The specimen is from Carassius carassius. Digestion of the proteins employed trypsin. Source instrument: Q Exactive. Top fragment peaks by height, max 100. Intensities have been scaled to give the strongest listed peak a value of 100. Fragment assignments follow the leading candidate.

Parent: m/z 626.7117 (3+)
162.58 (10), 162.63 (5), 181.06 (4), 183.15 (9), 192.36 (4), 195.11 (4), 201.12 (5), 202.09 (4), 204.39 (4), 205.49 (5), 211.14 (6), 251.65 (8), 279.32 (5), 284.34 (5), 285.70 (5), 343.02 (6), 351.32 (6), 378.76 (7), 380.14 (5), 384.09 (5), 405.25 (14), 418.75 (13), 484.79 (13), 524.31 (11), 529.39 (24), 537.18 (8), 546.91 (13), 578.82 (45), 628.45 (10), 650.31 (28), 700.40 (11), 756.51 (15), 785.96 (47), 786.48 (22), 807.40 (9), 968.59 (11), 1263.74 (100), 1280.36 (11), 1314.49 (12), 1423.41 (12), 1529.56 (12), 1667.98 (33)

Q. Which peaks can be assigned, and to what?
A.
m/z 529.39: y4
m/z 628.45: y5
m/z 756.51: y6
m/z 378.76: y6(2+)
m/z 968.59: y8
m/z 484.79: y8(2+)
m/z 1263.74: y11
m/z 785.96: y14(2+)
m/z 524.31: y14(3+)
m/z 1667.98: y15
m/z 211.14: b2
m/z 405.25: b4
m/z 183.15: a2
m/z 195.11: int PP

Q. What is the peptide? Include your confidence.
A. PLPPPLPPTPDQVIIRK
P(correct): 99%
Next best: none in contention